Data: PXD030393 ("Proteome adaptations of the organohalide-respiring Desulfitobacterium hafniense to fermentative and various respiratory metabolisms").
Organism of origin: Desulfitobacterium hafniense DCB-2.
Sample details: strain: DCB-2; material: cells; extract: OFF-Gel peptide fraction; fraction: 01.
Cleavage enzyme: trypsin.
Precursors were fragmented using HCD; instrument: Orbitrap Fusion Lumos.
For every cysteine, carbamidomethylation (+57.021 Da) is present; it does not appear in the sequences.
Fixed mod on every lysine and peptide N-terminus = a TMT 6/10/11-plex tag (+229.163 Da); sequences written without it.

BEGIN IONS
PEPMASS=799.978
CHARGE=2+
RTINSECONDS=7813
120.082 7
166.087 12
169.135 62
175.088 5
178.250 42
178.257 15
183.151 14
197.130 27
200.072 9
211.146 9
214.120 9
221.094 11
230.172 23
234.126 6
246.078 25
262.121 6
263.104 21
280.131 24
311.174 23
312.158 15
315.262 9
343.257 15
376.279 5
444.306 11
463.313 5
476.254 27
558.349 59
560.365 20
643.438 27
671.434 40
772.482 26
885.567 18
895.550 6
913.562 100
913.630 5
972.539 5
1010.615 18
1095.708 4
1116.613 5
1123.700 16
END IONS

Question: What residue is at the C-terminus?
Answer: Phenylalanine, i.e. F.

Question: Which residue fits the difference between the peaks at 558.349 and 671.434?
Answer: The distance between the peaks is 113.085, which fits the residue mass of leucine or isoleucine (L/I), 113.084.

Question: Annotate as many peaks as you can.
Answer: 166.087 y1 +F | 280.131 y2 +N | 476.254 y4 +PV | 343.257 b1 +L | 444.306 b2 +T | 558.349 b3 +N | 671.434 b4 +I | 913.562 b6 +EI | 1010.615 b7 +P | 1123.700 b8 +I | 262.121 y2-H2O | 263.104 y2-NH3 | 895.550 b6-H2O | 315.262 a1 | 643.438 a4 | 885.567 a6 | 1095.708 a8 | 169.135 PV-CO internal | 183.151 IP-CO internal | 197.130 PV internal | 211.146 IP internal | 214.120 VN internal | 311.174 PVN internal | 120.082 imm F | 230.172 whole tag

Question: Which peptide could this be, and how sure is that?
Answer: LTNIEIPIPVNF (confidence 99%)

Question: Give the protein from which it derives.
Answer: CO-methylating acetyl-CoA synthase (Dhaf_2797, B8FXA2), residues 310 to 321.

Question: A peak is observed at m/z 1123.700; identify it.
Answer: m/z 1123.700 corresponds to b8, i.e. the first 8 residues (LTNIEIPI), charge 1+.

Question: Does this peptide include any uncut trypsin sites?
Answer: None present.